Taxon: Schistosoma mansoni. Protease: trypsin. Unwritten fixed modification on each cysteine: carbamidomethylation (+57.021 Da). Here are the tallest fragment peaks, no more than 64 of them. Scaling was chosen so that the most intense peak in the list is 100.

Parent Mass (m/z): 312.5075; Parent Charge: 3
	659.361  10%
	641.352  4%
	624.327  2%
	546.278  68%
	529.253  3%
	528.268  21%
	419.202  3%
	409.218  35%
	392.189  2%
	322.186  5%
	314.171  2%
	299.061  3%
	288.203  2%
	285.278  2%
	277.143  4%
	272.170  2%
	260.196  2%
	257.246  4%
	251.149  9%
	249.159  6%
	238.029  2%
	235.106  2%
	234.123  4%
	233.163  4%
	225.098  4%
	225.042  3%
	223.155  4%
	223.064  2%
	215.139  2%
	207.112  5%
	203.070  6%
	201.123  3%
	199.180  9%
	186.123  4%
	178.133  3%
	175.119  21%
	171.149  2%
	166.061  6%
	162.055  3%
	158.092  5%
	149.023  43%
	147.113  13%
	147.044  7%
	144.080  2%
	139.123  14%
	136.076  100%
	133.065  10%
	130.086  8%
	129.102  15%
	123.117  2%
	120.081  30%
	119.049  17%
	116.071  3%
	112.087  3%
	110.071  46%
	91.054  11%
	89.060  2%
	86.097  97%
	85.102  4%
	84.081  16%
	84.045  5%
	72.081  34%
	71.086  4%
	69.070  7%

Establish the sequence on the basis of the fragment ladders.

With a charge of 3+, the precursor at m/z 312.5075 amounts to 934.501 Da as a neutral molecule.

Starting from water plus a proton (19.018), the y series reads from the C-terminus:
y1 175.119: +156.101 = R
y2 322.186: +147.067 = F
y3 409.218: +87.032 = S
y4 546.278: +137.060 = H
y5 659.361: +113.083 = L/I
End of the y ladder to MH+: 276.15 = a mass that would fit L/I + Y

The steps fix [gap 276.15]LHSFR, where a mass stands for residues that they leave open. L stands for leucine or isoleucine, which have the same mass.

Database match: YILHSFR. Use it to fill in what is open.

- YI: calculated 276.147, observed 276.15
The peptide's calculated mass is 934.502 Da.

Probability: 99%
Fragment assignments: imm. Y 136.076 | imm. L/I 86.097 | y4 546.278 | imm. H 110.071 | y3 409.218 | imm. F 120.081 | y1 175.119 | y4-H2O 528.268 | y5 659.361 | int(LH) 251.149 | a2 249.159 | y2 322.186 | int(SF-CO) 207.112 | y1-NH3 158.092 | int(HS) 225.098 | int(LH-CO) 223.155 | y5-H2O 641.352 | imm. R-NH3 112.087 | y4-NH3 529.253 | int(SF) 235.106 | y3-NH3 392.189